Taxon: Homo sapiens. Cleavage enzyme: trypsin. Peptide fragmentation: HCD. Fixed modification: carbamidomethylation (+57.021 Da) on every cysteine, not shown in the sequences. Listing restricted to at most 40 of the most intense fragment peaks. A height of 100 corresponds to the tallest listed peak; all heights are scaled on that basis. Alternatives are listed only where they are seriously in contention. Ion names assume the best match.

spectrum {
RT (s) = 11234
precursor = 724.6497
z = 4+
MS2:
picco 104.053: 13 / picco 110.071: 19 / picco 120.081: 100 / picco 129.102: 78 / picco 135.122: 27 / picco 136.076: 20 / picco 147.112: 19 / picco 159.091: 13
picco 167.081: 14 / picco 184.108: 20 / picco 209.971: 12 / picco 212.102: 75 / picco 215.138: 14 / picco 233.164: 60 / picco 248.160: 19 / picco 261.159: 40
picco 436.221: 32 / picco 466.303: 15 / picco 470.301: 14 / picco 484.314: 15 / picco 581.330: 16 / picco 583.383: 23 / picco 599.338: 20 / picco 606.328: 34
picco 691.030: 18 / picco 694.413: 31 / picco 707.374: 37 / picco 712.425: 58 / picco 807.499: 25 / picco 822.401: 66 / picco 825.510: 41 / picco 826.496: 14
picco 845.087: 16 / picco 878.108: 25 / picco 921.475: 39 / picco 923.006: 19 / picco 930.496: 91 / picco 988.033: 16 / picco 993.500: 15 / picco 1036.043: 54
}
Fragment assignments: y1 147.112; y2 248.160; y4 436.221; y6 606.328; y7 707.374; y8 822.401; y9 921.475; y17++ 930.496; y19++ 1036.043; y19+++ 691.030; b4 484.314; b5 599.338; b6 712.425; b7 825.510; y1-H2O 129.102; b4-H2O 466.303; b5-H2O 581.330; b6-H2O 694.413; b7-H2O 807.499; b16-NH3++ 923.006; a2 215.138; int(PN-CO) 184.108; int(PN) 212.102; imm(M) 104.053
Shortlist:
#1 ELKIDIIPNPQERTLTLVDTGIGMTK | fairly high
PTMs: none
Elemental formula: C127H219N33O41S
Theoretical neutral mass: 2894.5787 Da
Precursor error: -3.1 ppm
Matched intensity: 66%
Bond coverage: 12 of 25
Protein match: Heat shock protein HSP 90-beta (HSP90AB1, P08238)
Protein positions: 70-95
Neutral mass: 2894.570 Da